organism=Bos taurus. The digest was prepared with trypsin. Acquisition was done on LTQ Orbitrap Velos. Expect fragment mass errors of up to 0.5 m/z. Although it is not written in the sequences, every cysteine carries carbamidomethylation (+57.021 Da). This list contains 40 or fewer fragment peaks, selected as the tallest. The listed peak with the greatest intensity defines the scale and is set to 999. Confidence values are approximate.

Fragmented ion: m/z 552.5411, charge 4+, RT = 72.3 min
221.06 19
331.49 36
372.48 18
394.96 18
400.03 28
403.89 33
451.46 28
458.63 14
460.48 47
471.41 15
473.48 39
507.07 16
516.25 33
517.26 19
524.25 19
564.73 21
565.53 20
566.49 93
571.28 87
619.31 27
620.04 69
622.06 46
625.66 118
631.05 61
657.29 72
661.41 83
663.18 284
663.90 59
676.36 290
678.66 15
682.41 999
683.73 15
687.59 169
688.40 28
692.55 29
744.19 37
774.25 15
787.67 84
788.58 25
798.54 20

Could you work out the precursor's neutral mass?
Computed: 2206.135 Da. Method: (m/z − 1.00728) × 4.

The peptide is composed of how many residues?
Residues: 17.

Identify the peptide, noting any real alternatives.
YGLYHSLLEWFHPLYLR, very strong

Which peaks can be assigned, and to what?
451.46 y3, 473.48 y7²⁺, 566.49 y8²⁺, 571.28 y13³⁺, 625.66 y14³⁺, 631.05 y9²⁺, 661.41 y5, 663.18 y15³⁺, 676.36 y16-H2O³⁺ or y16-NH3³⁺, 682.41 y16³⁺, 687.59 y10²⁺, 744.19 y11²⁺, 787.67 y12²⁺

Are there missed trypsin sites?
There are none.